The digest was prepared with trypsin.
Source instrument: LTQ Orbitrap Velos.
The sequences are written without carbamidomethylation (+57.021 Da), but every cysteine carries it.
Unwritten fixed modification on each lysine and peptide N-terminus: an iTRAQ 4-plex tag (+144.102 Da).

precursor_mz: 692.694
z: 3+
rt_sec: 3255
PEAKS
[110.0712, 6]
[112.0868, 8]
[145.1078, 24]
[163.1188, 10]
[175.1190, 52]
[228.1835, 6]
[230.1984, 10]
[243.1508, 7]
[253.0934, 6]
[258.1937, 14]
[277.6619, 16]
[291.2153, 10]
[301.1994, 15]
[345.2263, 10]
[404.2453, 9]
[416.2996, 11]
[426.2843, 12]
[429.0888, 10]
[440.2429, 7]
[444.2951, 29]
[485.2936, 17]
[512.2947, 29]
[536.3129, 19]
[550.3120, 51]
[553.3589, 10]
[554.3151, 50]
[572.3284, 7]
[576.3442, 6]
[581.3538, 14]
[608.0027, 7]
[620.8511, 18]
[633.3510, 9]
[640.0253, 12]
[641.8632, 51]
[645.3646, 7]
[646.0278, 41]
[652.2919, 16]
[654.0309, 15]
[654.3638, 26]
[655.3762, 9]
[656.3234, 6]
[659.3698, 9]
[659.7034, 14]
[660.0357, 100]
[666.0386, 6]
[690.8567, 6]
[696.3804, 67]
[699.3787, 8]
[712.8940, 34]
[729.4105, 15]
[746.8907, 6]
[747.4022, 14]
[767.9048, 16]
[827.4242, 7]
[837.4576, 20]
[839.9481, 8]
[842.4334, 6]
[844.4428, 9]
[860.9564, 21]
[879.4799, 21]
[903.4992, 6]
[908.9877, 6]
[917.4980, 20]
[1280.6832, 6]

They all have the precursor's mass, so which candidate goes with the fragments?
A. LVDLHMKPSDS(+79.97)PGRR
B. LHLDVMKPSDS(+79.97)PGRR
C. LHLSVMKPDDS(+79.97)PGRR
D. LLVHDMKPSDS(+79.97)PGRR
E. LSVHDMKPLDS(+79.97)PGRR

E = LSVHDMKPLDS(+79.97)PGRR. A count of matched b and y ions gives 7 for A, 7 for B, 7 for C, 7 for D and 14 for E.

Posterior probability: 0.99
Annotation:
110.0712	Imm-H
112.0868	Imm-R-NH3
145.1078	cleaved tag
175.1190	y1
230.1984	a1
243.1508	y4 2+
253.0934	internal HD
258.1937	b1
277.6619	y5-H3PO4 2+
345.2263	b2
404.2453	internal MK
416.2996	a3
426.2843	b3-H2O
440.2429	y8-H3PO4 2+
444.2951	b3
485.2936	y4
550.3120	b7 2+
553.3589	a4
554.3151	y5-H3PO4
576.3442	y9-H3PO4 2+
581.3538	b4
641.8632	y10-H3PO4 2+
652.2919	y5
655.3762	b9 2+
656.3234	internal HDMK
660.0357	precursor-H3PO4 3+
690.8567	y10 2+
696.3804	b5
699.3787	y11-H3PO4 2+
712.8940	b10 2+
747.4022	b11-H3PO4 2+
767.9048	y12-H3PO4 2+
827.4242	b6
860.9564	y14-H3PO4 2+
879.4799	y8-H3PO4